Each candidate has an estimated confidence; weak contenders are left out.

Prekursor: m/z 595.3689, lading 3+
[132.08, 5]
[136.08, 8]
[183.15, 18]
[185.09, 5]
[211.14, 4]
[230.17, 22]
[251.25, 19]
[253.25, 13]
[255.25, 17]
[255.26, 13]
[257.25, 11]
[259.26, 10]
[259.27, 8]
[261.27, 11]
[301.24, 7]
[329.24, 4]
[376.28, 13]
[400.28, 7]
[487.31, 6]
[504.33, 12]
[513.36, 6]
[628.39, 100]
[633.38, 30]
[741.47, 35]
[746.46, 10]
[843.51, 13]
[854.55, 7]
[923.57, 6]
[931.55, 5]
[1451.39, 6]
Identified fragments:
y1	376.28
y2	504.33
y3	633.38
y4	746.46
y5	843.51
b1	329.24
b2	400.28
b3	513.36
b4	628.39
b5	741.47
b6	854.55
y2-NH3	487.31
b7-H2O	923.57
a1	301.24
int PI-CO	183.15
int SP	185.09
int PI	211.14
intact tag	230.17
Proposed sequence: (tmt)-VALDLISPIEQK(tmt) (0.99)
Modifications: a TMT 6/10/11-plex tag on the N-terminus and a TMT 6/10/11-plex tag on K12; Formula: C76[13C]8H144N16[15N]2O23; Precursor mass error: -0.7 ppm; Explained intensity: 71%; Bond coverage: 11 of 11; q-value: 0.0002; Measured neutral mass: 1783.085 Da; Order taken from the database: none

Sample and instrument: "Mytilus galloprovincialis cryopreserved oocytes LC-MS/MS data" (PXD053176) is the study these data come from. The biological source of the sample is Mytilus galloprovincialis. Sample conditions: material: oocytes; multiplexed conditions: seawater control, DMSO 1.5 M, ethylene glycol 1.5 M, each cryoprotectant with flash freezing or monitored slow freezing; fraction: 5. Proteins were digested with trypsin. The instrument was LTQ Orbitrap Elite.